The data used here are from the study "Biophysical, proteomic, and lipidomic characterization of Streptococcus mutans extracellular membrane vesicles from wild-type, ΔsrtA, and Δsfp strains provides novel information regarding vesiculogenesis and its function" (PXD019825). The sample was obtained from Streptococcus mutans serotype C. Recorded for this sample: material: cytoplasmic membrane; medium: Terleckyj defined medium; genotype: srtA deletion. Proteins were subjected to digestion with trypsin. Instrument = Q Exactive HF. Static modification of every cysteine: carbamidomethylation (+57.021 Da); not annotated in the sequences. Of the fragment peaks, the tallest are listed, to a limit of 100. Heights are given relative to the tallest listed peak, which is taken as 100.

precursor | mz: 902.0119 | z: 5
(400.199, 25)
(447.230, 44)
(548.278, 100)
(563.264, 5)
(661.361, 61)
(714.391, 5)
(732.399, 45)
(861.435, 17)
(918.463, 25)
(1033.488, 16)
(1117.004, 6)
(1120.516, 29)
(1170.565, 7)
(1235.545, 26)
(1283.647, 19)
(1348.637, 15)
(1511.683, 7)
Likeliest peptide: VHYYHADSGELQVNRFEADKDGNWYYLDSN[Deamidated]GEALTGSQR (confidence 90%)
Mods: deamidation on N30
Calculated mass: 4505.0221 Da
Precursor error: +0.2 ppm
Matched intensity: 93%
Backbone bonds with an ion: 13 of 38
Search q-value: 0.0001
Species: Streptococcus mutans
Neutral mass: 4505.023 Da
Order not shown by the fragments: V1-Y3, H5-Y25, G36-R39
Fragment assignments: 447.23 [y4], 548.28 [y5], 661.36 [y6], 732.40 [y7], 861.44 [y8], 918.46 [y9], 1033.49 [y10], 1120.52 [y11], 1235.55 [y12], 1348.64 [y13], 1511.68 [y14], 400.20 [b3], 563.26 [b4], 714.39 [y7-H2O]